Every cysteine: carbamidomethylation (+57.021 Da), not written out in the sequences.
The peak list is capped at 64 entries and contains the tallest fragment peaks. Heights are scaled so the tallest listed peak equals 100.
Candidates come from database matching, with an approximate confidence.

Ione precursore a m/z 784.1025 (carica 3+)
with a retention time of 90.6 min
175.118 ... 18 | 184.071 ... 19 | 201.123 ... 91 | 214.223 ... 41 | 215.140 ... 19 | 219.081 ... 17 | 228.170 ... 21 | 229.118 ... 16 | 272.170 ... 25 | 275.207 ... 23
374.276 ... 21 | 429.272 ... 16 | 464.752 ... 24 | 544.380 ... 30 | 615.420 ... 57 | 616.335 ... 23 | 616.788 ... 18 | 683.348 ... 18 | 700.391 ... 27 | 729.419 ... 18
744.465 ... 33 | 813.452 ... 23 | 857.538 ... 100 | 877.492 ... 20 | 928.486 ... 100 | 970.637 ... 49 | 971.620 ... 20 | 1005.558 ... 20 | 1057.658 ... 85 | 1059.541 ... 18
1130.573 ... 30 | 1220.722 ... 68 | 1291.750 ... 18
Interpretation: DLKETILDMAYSLIEAGIVKK
How sure: 99%
Alternative assignments: n/a
Mods: none; Error: -0.4 ppm; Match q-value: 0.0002; Observed mass: 2349.286 Da
Identified fragments:
| m/z | ion |
|---|---|
| 275.21 | y(2) |
| 374.28 | y(3) |
| 544.38 | y(5) |
| 615.42 | y(6) |
| 744.47 | y(7) |
| 857.54 | y(8) |
| 429.27 | y(8)++ |
| 970.64 | y(9) |
| 1057.66 | y(10) |
| 1220.72 | y(11) |
| 1291.75 | y(12) |
| 229.12 | b(2) |
| 700.39 | b(6) |
| 928.49 | b(8) |
| 464.75 | b(8)++ |
| 1059.54 | b(9) |
| 1130.57 | b(10) |
| 683.35 | b(6)-NH3 |
| 201.12 | a(2) |
| 215.14 | TI internal |
| 228.17 | VK internal |

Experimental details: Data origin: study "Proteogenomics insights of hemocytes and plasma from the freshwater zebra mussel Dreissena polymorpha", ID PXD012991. Source organism: Dreissena polymorpha. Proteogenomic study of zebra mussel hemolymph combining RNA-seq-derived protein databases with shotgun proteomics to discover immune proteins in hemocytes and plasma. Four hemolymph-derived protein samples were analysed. Protein cleavage by trypsin. The experiment used Q Exactive as its mass spectrometer.